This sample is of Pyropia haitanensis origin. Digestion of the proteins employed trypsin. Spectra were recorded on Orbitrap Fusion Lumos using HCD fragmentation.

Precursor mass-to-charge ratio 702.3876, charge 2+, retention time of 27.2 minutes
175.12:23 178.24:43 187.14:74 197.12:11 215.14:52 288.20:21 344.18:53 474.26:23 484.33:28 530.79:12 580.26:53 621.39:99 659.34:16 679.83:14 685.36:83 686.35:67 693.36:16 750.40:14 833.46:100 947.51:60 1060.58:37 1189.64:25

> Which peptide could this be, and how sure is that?
TLEINPDHPIVR [0.99]

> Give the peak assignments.
175.12	y1
187.14	a2
215.14	b2
344.18	b3
474.26	y8^2
484.33	y4
530.79	y9^2
621.39	y5
833.46	y7
947.51	y8
1060.58	y9
1189.64	y10

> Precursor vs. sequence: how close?
The theoretical m/z is 702.3857, which gives an error of +2.7 ppm.

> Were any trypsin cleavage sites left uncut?
Missed cleavages: none.

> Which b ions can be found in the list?
b2 and b3.

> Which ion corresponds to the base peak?
m/z 833.46 is y7: the last 7 residues (PDHPIVR), charge 1+.